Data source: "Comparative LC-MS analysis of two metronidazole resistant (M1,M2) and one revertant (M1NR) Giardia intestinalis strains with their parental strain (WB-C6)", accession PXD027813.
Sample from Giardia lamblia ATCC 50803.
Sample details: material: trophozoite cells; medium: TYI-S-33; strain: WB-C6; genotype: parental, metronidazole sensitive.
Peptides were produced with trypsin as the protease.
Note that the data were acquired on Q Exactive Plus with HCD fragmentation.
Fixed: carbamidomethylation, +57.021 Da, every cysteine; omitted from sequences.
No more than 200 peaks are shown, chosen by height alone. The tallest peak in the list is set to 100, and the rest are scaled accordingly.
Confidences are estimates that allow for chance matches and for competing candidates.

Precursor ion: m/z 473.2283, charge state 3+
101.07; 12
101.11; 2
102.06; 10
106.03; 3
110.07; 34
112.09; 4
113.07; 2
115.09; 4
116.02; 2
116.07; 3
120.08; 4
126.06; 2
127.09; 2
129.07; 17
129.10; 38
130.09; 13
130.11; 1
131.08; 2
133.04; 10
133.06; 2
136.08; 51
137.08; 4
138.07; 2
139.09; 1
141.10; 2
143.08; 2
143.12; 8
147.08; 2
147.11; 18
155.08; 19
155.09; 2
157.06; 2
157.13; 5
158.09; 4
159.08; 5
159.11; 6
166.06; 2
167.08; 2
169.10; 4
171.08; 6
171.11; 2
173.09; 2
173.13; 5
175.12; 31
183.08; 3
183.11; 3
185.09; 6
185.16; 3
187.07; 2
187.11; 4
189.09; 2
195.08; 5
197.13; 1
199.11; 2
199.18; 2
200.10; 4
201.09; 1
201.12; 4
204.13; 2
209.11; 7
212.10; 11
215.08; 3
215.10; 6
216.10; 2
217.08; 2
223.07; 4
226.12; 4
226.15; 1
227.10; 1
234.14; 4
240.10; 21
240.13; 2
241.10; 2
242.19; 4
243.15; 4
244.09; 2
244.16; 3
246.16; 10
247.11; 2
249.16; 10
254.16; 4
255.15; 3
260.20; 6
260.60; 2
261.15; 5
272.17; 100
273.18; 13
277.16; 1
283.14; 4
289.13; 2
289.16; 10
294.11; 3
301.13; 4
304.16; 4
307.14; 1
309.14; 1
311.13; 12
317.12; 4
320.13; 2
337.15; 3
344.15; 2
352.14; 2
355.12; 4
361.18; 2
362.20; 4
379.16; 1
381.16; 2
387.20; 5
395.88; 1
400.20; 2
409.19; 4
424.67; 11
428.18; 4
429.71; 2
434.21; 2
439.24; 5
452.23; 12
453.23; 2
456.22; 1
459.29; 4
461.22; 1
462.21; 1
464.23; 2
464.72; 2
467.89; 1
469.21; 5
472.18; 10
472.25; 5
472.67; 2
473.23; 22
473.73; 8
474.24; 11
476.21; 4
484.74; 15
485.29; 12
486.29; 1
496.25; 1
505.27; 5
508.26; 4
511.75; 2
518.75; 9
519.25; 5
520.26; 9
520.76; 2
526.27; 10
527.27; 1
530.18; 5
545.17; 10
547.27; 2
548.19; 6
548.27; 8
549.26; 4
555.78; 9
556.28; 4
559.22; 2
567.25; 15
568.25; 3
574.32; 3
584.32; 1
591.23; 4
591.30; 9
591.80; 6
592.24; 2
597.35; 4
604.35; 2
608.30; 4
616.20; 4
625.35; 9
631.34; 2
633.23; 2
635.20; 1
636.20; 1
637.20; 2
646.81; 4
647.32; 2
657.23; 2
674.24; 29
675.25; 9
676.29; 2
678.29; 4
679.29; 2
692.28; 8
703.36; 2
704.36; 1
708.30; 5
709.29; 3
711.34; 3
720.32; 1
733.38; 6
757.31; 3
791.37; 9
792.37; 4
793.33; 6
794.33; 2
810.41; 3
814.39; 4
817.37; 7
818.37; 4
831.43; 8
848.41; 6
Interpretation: RPNASVTTDDDAR (probable)
Mods: none
Elemental formula: C55H92N20O24
Precursor mass error: +2.6 ppm
Intensity explained: 10%
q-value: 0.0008
Source protein: Uncharacterized protein (GL50803_005648, A8BSH0)
Position in protein: 307-319
Neutral mass: 1416.663 Da
Peak identities: 112.09 is R-NH3 immonium | 158.09 is y1-NH3 | 175.12 is y1 | 246.16 is y2 | 254.16 is b2 | 361.18 is y3 | 439.24 is b4 | 476.21 is y4 | 508.26 is b5-H2O | 526.27 is b5 | 527.27 is b5+i | 597.35 is a6 | 625.35 is b6 | 692.28 is y6 | 793.33 is y7 | 794.33 is y7+i | 810.41 is b8-NH3